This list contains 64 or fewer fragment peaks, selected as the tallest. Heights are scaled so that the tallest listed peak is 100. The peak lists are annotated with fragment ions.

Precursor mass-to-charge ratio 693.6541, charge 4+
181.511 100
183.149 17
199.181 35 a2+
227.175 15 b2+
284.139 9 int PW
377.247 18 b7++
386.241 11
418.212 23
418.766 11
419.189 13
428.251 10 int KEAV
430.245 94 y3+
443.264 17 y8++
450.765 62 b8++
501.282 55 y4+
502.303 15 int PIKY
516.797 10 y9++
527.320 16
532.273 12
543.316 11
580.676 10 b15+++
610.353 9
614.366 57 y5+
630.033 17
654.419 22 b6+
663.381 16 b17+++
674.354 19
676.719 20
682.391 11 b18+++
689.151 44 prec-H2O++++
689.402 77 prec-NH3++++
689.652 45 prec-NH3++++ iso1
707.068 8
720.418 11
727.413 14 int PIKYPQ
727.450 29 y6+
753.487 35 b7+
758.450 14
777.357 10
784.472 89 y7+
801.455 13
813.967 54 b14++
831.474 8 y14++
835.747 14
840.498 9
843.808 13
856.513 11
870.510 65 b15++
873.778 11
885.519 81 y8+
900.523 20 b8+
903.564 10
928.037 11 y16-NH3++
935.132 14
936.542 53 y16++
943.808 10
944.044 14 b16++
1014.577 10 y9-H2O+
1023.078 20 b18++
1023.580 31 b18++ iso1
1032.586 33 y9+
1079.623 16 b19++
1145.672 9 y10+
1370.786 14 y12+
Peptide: LIKEAVVM(+15.99)PIKYPQLFTGLLAPWK
Match confidence: 0.99
Mods: oxidation on M8
Formula: C135H215N29O31S
Monoisotopic mass: 2770.5860 Da
Precursor mass error: +0.5 ppm
Share of listed intensity explained: 74%
Bonds covered: 14 of 23
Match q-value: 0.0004
Order not shown by the fragments: K3-V6, P9-I10, K11-Y12, P13-Q14, P22-K24

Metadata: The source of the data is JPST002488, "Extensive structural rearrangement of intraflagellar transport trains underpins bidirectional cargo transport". The biological material was derived from Chlamydomonas reinhardtii. Recorded for this sample: strain: CC-4422 (dhc1b-3, mt+); genotype: dhc1b-3 temperature-sensitive dynein-2 heavy chain mutant; material: cilia; treatment: 34 °C for 10 hours, in situ DSSO cross-linking; medium: Tris-acetate-phosphate (TAP); extract: DSSO cross-linked peptides, size exclusion chromatography fraction; fraction: SEC A4. Protease used: trypsin. The peptides were measured on Orbitrap Eclipse.